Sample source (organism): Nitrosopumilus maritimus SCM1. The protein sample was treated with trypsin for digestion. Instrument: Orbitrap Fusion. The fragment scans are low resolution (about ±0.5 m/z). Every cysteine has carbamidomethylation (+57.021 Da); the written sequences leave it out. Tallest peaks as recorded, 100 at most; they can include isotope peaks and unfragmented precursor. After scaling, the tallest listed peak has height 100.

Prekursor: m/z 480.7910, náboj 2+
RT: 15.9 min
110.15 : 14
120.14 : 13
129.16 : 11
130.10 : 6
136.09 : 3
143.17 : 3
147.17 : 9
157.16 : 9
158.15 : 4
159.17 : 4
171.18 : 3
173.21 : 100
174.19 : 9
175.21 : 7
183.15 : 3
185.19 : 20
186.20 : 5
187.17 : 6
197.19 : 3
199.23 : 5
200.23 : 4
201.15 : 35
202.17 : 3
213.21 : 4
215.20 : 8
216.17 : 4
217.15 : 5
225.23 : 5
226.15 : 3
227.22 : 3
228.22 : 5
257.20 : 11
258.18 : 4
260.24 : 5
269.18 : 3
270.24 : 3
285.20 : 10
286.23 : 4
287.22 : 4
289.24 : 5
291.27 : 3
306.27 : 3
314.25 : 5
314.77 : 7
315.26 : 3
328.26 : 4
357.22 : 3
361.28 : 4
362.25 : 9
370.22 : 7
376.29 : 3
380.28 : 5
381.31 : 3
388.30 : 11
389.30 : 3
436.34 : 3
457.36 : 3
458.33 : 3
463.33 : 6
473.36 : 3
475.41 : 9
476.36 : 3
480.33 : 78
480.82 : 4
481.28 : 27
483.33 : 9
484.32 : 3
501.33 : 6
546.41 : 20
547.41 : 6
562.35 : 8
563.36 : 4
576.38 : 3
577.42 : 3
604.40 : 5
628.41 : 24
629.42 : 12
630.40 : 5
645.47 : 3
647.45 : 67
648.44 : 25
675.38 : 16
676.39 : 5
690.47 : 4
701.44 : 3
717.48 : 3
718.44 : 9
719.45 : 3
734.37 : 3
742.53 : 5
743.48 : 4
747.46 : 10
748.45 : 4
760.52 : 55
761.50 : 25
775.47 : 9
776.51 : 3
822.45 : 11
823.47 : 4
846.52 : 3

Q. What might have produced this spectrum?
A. SLITANTIK (high)

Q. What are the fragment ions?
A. 147.17 -> y1 +K; 260.24 -> y2 +I; 361.28 -> y3 +T; 475.41 -> y4 +N; 546.41 -> y5 +A; 647.45 -> y6 +T; 760.52 -> y7 +I; 201.15 -> b2 +SL; 314.25 -> b3 +I; 701.44 -> b7; 129.16 -> y1-18; 457.36 -> y4-18; 742.53 -> y7-18; 183.15 -> b2-18; 173.21 -> a2; 476.36 -> y4 iso1; 547.41 -> y5 iso1; 648.44 -> y6 iso1; 761.50 -> y7 iso1